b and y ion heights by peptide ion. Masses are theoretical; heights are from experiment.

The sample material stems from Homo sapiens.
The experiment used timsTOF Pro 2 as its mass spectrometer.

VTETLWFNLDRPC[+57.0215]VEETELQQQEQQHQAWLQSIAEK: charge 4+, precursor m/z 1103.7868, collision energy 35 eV
431.214,999 = b4
487.769,720 = y8²⁺
544.298,453 = b5
547.309,685 = y5
688.354,651 = b11²⁺
730.377,482 = b6
736.880,616 = b12²⁺
788.451,488 = y7
877.445,261 = b7
930.951,552 = b15²⁺
974.531,610 = y8
976.485,610 = y16²⁺
1045.568,343 = y9
1104.572,476 = b9
1161.577,511 = y19²⁺
1167.060,174 = b19²⁺
1276.622,349 = y21²⁺
1295.118,825 = b21²⁺
1341.144,715 = y22²⁺

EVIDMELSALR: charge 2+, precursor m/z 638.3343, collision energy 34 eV
446.272,919 = y4
559.356,999 = y5
688.399,785 = y6
819.439,380 = y7
917.428,579 = b8
934.466,484 = y8
1047.550,928 = y9

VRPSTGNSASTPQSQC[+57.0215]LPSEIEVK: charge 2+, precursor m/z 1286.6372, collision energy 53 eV
488.308,999 = y4
801.435,504 = y7
1058.522,989 = b11
1283.634,863 = b13
1514.752,699 = y13

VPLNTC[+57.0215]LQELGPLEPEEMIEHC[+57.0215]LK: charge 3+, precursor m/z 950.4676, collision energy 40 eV
420.228,296 = y3
424.255,999 = b4
525.303,166 = b5
557.286,731 = y4
643.299,938 = y10²⁺
686.329,439 = y5
707.821,430 = y11²⁺
798.418,244 = b7
799.413,248 = y6
812.889,398 = y13²⁺
841.400,227 = y14²⁺
897.942,414 = y15²⁺
926.476,386 = b8
930.454,370 = y7
962.463,536 = y16²⁺
1055.519,378 = b9
1059.496,223 = y8
1083.035,544 = y18²⁺
1168.603,244 = b10
1188.539,158 = y9
1225.625,240 = b11
1285.592,382 = y10
1564.804,300 = b14

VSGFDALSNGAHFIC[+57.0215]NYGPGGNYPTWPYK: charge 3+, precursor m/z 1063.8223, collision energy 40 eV
391.198,291 = b4
407.229,592 = y3
506.225,270 = b5
577.262,326 = b6
593.308,400 = y4
640.309,999 = y11²⁺
668.820,207 = y12²⁺
690.346,315 = b7
750.351,330 = y13²⁺
788.864,172 = b15²⁺
791.409,343 = y6
887.388,463 = y15²⁺
927.417,291 = b17²⁺
954.472,182 = y7
955.928,186 = b18²⁺
1004.455,417 = b19²⁺
1061.476,312 = b21²⁺
1068.515,74 = y8
1085.994,245 = y18²⁺
1118.497,330 = b22²⁺
1125.536,165 = y9
1156.538,154 = b12
1200.029,389 = b23²⁺
1207.045,203 = y21²⁺
1250.561,319 = y22²⁺
1279.611,445 = y11
1303.607,315 = b13
1307.103,350 = y23²⁺
1336.632,112 = y12
1342.621,417 = y24²⁺
1400.135,179 = y25²⁺
1502.180,161 = y27²⁺
1576.721,154 = b15

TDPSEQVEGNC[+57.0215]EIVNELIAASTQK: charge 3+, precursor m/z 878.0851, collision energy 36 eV
314.135,313 = b3
376.219,459 = y3
401.167,864 = b4
416.250,999 = y8²⁺
530.209,697 = b5
534.288,697 = y5
605.325,594 = y6
658.268,97 = b6
718.409,664 = y7
757.336,281 = b7
831.493,421 = y8
886.379,578 = b8
938.459,637 = y17²⁺
943.400,346 = b9
960.536,475 = y9
987.994,642 = y18²⁺
1074.579,675 = y10
1173.647,405 = y11
1217.474,270 = b11
1286.731,475 = y12
1346.516,351 = b12
1459.601,216 = b13

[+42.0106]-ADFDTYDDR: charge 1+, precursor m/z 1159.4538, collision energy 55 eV
290.146,573 = y2
491.177,753 = b4
592.225,319 = b5
669.284,999 = y5
784.311,614 = y6
931.379,606 = y7

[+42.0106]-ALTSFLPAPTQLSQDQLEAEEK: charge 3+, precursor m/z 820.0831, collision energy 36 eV
276.155,268 = y2
328.187,655 = b3
405.198,262 = y3
415.219,279 = b4
476.235,600 = y4
545.257,290 = y9²⁺
562.287,239 = b5
588.773,413 = y10²⁺
605.278,370 = y5
645.315,313 = y11²⁺
675.371,216 = b6
718.362,430 = y6
772.424,373 = b7
808.394,689 = y14²⁺
843.461,219 = b8
843.913,302 = y15²⁺
846.420,307 = y7
892.439,999 = y16²⁺
948.981,618 = y17²⁺
961.447,233 = y8
1022.515,543 = y18²⁺
1066.031,413 = y19²⁺
1089.506,216 = y9
1176.538,176 = y10
1289.622,191 = y11
1615.781,194 = y14

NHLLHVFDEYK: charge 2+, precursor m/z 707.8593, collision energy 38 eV
252.109,680 = b2
310.176,296 = y2
365.193,999 = b3
439.219,236 = y3
478.277,210 = b4
554.246,347 = y4
615.336,441 = b5
701.314,618 = y5
714.405,252 = b6
800.383,389 = y6
861.473,214 = b7
937.441,452 = y7
976.500,140 = b8
1050.526,175 = y8
1105.542,202 = b9
1163.609,373 = y9
1268.606,78 = b10

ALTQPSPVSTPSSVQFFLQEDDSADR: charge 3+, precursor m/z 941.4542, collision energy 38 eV
414.235,533 = b4
448.215,614 = y4
524.731,749 = y9²⁺
563.242,762 = y5
598.320,655 = b6
678.269,290 = y6
794.441,473 = b8
807.312,918 = y7
872.395,999 = y15²⁺
920.921,871 = y16²⁺
935.370,729 = y8
982.520,277 = b10
1048.454,311 = y9
1113.021,628 = y20²⁺
1195.523,553 = y10
1205.064,904 = y22²⁺
1342.591,540 = y11
1352.706,412 = b14
1569.718,391 = y13

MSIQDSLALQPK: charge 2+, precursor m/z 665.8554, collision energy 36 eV
372.224,525 = y3
460.222,108 = b4
485.308,685 = y4
556.345,999 = y5
669.429,695 = y6
756.461,664 = y7
871.488,876 = y8
999.547,587 = y9
1087.545,345 = b10
1112.631,407 = y10